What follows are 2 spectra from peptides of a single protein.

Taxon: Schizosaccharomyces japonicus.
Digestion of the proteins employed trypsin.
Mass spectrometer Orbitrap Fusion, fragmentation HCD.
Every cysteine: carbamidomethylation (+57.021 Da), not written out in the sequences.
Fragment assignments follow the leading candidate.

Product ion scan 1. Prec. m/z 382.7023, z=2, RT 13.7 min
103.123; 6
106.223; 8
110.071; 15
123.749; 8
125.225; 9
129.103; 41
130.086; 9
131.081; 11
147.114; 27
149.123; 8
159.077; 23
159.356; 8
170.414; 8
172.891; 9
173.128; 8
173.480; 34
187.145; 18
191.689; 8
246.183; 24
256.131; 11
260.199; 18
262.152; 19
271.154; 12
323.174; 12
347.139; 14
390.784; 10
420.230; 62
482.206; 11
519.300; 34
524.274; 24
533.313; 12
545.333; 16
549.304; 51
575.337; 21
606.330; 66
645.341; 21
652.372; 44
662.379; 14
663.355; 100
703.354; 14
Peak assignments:
y6+: 663.355
y5+: 606.330
y3+: 420.230
y1-H2O+: 129.103
y4+: 519.300
y1+: 147.114
b2+: 159.077
y6-H2O+: 645.341
y2+: 260.199
int. SVC: 347.139
y6-H2O++: 323.174
a2+: 131.081
y1-NH3+: 130.086
Assignment: TGSVCLK, probability 99%

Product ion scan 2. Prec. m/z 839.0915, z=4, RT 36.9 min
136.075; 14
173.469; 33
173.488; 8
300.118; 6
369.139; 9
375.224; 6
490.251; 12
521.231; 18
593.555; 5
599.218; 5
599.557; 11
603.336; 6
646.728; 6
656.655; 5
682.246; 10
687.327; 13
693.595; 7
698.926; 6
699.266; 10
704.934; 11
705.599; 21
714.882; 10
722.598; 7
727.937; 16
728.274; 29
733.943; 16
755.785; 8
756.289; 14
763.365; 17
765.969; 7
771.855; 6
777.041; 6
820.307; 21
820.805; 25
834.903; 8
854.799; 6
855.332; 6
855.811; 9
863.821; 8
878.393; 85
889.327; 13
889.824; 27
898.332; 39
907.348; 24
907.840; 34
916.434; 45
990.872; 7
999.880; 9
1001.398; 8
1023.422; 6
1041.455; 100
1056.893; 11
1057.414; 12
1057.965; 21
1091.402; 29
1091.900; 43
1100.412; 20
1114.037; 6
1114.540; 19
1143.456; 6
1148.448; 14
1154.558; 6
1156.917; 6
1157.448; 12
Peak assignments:
y8+: 1041.455
y7+: 878.393
b19-NH3++: 1091.900
b15-H2O++: 898.332
b19-H2O++: 1091.402
b13++ M+1: 820.805
b13++: 820.307
b19++: 1100.412
y8++: 521.231
y6+: 763.365
b19+++: 733.943
b12++ M+1: 756.289
imm. Y: 136.075
b20-NH3++: 1148.448
y4+: 490.251
b18++: 1056.893
b18+++: 704.934
b11++: 682.246
b12++: 755.785
b14++: 863.821
b17-NH3++: 990.872
y3+: 375.224
int. PSD: 300.118
y5+: 603.336
b10++: 646.728
Assignment: HQCTHDCSEHAFESSPSDSLYN(deam)CIDLDK, probability 99%

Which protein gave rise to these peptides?
Proteasome interacting protein (txc1, B6K5L4).

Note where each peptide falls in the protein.
HQCTHDCSEHAFESSPSDSLYNCIDLDK (4-31), TGSVCLK (75-81).

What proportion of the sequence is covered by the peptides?
In residues: 35 of 208, or 17%.